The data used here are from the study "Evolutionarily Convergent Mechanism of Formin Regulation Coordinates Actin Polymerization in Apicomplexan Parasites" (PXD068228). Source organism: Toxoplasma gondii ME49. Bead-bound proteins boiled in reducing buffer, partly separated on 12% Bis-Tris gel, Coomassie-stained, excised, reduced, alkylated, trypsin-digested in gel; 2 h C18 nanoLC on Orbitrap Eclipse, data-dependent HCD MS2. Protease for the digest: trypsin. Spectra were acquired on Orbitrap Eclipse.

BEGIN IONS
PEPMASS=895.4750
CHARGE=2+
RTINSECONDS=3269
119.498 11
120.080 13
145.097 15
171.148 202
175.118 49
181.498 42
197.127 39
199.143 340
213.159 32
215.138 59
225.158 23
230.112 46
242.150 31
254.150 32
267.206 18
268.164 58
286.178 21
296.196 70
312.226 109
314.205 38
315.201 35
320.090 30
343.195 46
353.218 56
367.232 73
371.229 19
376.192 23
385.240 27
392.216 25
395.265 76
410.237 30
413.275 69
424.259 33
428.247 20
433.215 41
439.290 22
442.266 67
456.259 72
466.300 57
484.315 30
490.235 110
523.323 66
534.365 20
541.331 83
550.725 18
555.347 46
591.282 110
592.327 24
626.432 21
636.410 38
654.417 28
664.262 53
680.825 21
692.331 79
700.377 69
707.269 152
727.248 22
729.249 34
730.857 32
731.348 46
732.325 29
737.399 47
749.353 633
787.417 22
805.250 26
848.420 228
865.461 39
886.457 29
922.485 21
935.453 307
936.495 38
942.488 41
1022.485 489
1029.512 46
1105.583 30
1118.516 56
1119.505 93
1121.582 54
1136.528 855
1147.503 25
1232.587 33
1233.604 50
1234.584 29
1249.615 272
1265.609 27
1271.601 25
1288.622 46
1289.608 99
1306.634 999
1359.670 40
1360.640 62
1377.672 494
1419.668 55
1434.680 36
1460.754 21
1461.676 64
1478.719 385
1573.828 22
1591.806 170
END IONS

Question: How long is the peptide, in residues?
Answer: Residue count: 19.

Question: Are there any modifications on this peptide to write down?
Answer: Negative.

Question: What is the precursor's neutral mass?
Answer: Neutral mass: 1788.935 Da; formula: (m/z − 1.00728) × 2.

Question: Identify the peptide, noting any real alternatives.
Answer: VVLTAGLNSSVGTTGGSNR
Certainty: near certain

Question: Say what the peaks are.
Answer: 175.118 = y1, 376.192 = y3, 433.215 = y4, 490.235 = y5, 591.282 = y6, 692.331 = y7, 749.353 = y8, 848.420 = y9, 935.453 = y10, 1022.485 = y11, 1136.528 = y12, 1249.615 = y13, 1306.634 = y14, 1377.672 = y15, 1478.719 = y16, 1591.806 = y17, 199.143 = b2, 312.226 = b3, 413.275 = b4, 484.315 = b5, 541.331 = b6, 654.417 = b7, 731.348 = y8-H2O, 732.325 = y8-NH3, 1118.516 = y12-H2O, 1119.505 = y12-NH3, 1232.587 = y13-NH3, 1288.622 = y14-H2O, 1289.608 = y14-NH3, 1359.670 = y15-H2O, 1360.640 = y15-NH3, 680.825 = y15-NH3^2, 1461.676 = y16-NH3, 730.857 = y16-H2O^2, 395.265 = b4-H2O, 466.300 = b5-H2O, 523.323 = b6-H2O, 636.410 = b7-H2O, 171.148 = a2, 197.127 = int(LT-H2O), 213.159 = int(VL), 215.138 = int(LT), 230.112 = int(TAG), 242.150 = int(AGL), 268.164 = int(LTA-H2O), 286.178 = int(LTA), 296.196 = int(VLT-H2O), 314.205 = int(VLT), 343.195 = int(LTAG)
Probable co-eluting peptide: RPGANAGLQGSQQGEGFSGNAPFPPSR (3+), giving 456.259 = y4, 700.377 = y6, 737.399 = b8, 865.461 = b9, 922.485 = b10, 1029.512 = y10, 1233.604 = y12, 1419.668 = y14